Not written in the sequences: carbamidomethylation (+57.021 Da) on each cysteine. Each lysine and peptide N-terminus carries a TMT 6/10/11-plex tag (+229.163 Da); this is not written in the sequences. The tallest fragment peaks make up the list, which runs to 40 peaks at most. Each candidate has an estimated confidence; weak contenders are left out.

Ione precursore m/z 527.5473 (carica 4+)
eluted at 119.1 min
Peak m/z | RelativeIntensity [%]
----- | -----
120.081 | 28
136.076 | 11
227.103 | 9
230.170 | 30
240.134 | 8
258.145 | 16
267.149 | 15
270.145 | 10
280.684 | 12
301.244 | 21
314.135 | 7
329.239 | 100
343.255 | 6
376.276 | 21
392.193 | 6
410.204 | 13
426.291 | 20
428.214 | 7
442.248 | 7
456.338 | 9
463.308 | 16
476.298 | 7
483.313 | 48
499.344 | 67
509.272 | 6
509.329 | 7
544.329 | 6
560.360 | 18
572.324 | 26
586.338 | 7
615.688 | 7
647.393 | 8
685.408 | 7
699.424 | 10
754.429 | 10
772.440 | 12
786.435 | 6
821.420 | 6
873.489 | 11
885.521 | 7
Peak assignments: y1 (376.28); y2 (463.31); y3 (560.36); y3²⁺ (280.68); y4 (647.39); y6 (873.49); b1 (329.24); b3 (572.32); b4 (685.41); b5 (772.44); b6 (885.52); b5-H2O (754.43); a1 (301.24); a3 (544.33); internal-PE (227.10); internal-PES (314.14); Imm-Y (136.08); whole tag (230.17)
Sequence: VNELSLYSVPESPSK
Reliability: 0.99
Chemical formula: C89[13C]8H157N19[15N]2O30
Share of listed intensity explained: 51%
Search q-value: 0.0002
Protein: MICOS complex subunit (APOO, A0ABI7VXA9)
Location: 55-69
Precursor neutral mass: 2106.160 Da
Order taken from the database: N2-E3, Y7-V9, P10-E11

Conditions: The sample was prepared from Felis catus. Experimental condition: material: kidney medulla. Cleaved with trypsin. The mass spectrometer was Orbitrap Fusion Lumos.